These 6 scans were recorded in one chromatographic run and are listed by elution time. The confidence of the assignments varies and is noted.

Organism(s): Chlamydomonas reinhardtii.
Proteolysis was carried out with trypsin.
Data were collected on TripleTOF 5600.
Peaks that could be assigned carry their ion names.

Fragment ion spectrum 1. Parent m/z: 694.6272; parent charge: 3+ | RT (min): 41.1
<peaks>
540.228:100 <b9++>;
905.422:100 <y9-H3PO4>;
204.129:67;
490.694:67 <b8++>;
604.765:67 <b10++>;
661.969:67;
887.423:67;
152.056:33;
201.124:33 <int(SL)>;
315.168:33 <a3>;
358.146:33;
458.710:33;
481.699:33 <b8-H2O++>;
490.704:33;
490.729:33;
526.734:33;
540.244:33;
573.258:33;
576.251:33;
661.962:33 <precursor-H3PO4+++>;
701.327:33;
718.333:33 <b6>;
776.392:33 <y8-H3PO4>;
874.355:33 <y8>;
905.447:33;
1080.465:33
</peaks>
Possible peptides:
#1 [Acetyl]-AQTHHTM[Oxidation]DVESLS[Phospho]SSEGK - unlikely, 25%
#2 [Acetyl]-AQTHHTM[Oxidation]DVESLSS[Phospho]SEGK - unlikely, 15%
#3 [Acetyl]-AQTHHTM[Oxidation]DVESLSSS[Phospho]EGK - unlikely, 10%

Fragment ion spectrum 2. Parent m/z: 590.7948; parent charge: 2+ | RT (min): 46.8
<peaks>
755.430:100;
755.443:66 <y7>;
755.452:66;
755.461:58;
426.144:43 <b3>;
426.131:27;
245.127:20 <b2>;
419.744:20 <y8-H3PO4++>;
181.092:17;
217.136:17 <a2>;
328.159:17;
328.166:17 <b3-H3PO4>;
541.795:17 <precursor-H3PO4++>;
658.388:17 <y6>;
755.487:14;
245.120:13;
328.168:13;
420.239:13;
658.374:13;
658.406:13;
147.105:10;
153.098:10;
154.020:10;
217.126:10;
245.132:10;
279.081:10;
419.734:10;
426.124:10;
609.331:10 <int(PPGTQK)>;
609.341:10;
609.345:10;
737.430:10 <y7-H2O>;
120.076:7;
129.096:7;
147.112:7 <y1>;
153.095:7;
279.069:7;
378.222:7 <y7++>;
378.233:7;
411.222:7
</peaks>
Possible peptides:
#1 FPT[Phospho]PPGTQKK - probable, 90%
Modifications: phosphorylation on T3 | Elemental formula: C51H82N13O17P | Theoretical neutral mass: 1179.5689 Da | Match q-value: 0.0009 | Source protein: Chlorophyll a-b binding protein CP29 (Lhcb4, Q93WD2) | Order taken from the database: F1-P2, P5-K9

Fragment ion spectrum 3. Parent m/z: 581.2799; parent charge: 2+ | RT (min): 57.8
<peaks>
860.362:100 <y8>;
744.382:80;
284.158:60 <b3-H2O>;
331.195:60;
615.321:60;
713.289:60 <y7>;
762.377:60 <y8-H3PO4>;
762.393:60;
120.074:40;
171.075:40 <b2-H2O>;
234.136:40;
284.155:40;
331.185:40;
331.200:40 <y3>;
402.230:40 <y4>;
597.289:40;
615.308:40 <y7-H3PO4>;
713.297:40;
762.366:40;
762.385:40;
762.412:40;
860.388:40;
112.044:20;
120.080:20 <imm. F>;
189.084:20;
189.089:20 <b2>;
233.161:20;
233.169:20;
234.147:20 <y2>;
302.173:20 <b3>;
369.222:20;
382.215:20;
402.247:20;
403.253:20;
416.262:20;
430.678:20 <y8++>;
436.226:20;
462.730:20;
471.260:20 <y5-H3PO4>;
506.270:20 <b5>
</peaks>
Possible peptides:
#1 TSLFGSS[Phospho]APSK - likely, 80%
#2 TSLFGS[Phospho]SAPSK - unlikely, 5%
Source protein: Uncharacterized protein (CHLRE_17g707350v5, A0A2K3CPD9)

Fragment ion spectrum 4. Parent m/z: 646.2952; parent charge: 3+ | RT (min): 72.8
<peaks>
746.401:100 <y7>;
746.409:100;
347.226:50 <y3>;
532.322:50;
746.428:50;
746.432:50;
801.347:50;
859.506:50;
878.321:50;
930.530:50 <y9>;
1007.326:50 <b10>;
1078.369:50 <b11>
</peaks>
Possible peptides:
#1 AGDM[Oxidation]DDDAAEAIDVANSLK - possible, 60%

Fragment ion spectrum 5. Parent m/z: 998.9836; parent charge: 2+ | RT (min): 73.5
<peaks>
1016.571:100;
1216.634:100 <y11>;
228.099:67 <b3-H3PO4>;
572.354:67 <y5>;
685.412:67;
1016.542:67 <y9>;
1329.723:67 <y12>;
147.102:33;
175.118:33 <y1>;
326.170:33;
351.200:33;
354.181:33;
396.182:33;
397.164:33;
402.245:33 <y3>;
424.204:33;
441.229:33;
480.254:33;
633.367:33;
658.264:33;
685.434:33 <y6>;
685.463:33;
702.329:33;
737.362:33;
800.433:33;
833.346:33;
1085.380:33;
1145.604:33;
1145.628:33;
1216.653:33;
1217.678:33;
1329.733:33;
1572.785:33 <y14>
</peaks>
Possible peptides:
#1 TGS[Phospho]VNELAESEDLGLVQR - possible, 55%
#2 T[Phospho]GSVNELAESEDLGLVQR - possible, 40%
Source protein: Protein kinase domain-containing protein (CHLRE_03g184450v5, A0A2K3DXY4)

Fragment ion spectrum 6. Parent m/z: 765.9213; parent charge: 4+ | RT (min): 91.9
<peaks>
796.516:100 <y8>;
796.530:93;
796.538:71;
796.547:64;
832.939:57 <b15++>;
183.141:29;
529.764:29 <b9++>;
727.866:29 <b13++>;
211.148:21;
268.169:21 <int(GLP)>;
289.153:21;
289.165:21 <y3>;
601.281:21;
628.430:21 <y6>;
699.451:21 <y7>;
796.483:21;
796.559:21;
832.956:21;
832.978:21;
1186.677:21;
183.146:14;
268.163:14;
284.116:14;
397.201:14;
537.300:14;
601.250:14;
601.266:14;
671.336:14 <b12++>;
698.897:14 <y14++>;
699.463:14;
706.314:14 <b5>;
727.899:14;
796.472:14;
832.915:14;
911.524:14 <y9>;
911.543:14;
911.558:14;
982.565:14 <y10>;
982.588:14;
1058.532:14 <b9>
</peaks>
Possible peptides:
#1 RRS[Phospho]PEPLAAPEGLPLPLGM[Oxidation]ADPALLLGGR - probable, 90%
Modifications: phosphorylation on S3 and oxidation on M19 | Elemental formula: C132H223N38O41PS | Theoretical neutral mass: 3059.5991 Da | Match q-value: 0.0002 | Source protein: Uncharacterized protein (CHLRE_10g434700v5, A0A2K3DA36) | Order taken from the database: R1-E5, P6-A9, P10-G12, P14-L15, P16-M19, G27-R29